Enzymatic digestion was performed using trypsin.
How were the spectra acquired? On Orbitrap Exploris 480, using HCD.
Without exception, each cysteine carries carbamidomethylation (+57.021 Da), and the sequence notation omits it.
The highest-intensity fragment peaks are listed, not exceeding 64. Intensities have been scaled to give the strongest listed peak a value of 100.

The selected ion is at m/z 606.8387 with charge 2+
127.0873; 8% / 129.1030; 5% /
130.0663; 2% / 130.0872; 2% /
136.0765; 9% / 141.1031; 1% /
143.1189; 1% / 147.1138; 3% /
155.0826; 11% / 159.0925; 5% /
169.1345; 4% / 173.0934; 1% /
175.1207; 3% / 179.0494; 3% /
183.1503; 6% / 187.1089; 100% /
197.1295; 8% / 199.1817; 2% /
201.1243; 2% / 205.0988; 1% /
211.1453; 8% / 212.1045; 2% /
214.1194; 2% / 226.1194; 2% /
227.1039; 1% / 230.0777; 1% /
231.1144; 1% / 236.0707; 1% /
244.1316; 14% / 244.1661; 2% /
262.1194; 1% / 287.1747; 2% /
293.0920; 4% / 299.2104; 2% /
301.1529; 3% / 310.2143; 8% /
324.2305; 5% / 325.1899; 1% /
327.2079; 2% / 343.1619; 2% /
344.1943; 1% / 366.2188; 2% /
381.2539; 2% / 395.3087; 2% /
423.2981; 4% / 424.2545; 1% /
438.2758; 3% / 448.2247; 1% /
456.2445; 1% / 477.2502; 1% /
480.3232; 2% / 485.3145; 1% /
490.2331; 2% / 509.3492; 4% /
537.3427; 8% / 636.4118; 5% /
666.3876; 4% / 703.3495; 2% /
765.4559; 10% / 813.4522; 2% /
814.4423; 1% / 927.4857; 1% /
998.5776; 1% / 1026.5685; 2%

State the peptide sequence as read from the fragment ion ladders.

Precursor at m/z 606.8387 and 2+, hence neutral mass 1211.663 Da.

y series, C-terminal residue first, counted from water plus a proton (19.018):
y2 187.1089: +168.0911 = a gap (could be A + P, in either order)
y3 244.1316: +57.0227 = G
y4 301.1529: +57.0213 = G
y5 448.2247: +147.0718 = F
Going from the last y ion to the whole peptide (MH+): 764.45 = residues left unassigned

b ladder, starting at 1.007 for a proton, read from the N-terminus:
b2 197.1295: +196.1222 = a gap (could be P + V, in either order)
b3 310.2143: +113.0848 = L/I
b4 423.2981: +113.0838 = L/I
b5 480.3232: +57.0251 = G
b6 537.3427: +57.0195 = G
b7 636.4118: +99.0691 = V
b8 765.4559: +129.0441 = E
b ion 1026.5685: +261.1126 = a gap (could be F + N, in either order)
Beyond the last b ion, up to the whole peptide (MH+, less water): 168.09 = a gap (could be A + P, in either order)

These steps get as far as {196.1222}LLGGVEFGG{168.0911}, leaving the gaps open. L stands for leucine or isoleucine, which have the same mass.

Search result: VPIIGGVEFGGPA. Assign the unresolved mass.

VP weighs 196.121, for the gap of 196.1222.
PA weighs 168.090, for the gap of 168.0911.
The peptide's calculated mass is 1211.655 Da.

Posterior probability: 99%
Ion assignments: 187.11: y2 +PA, 244.13: y3 +G, 301.15: y4 +G, 448.22: y5 +F, 197.13: b2 +VP, 310.21: b3 +I, 423.30: b4 +I, 480.32: b5 +G, 537.34: b6 +G, 636.41: b7 +V, 765.46: b8 +E, 1026.57: b11 +FGG, 226.12: y3-H2O, 169.13: a2, 509.35: a6, 998.58: a11, 127.09: int. GP-CO, 155.08: int. GP, 183.15: int. PI-CO, 205.10: int. FG, 211.15: int. PI, 212.10: int. GGP, 214.12: int. GGV, 262.12: int. FGG, 324.23: int. PII, 343.16: int. GGVE, 381.25: int. PIIG, 438.28: int. PIIGG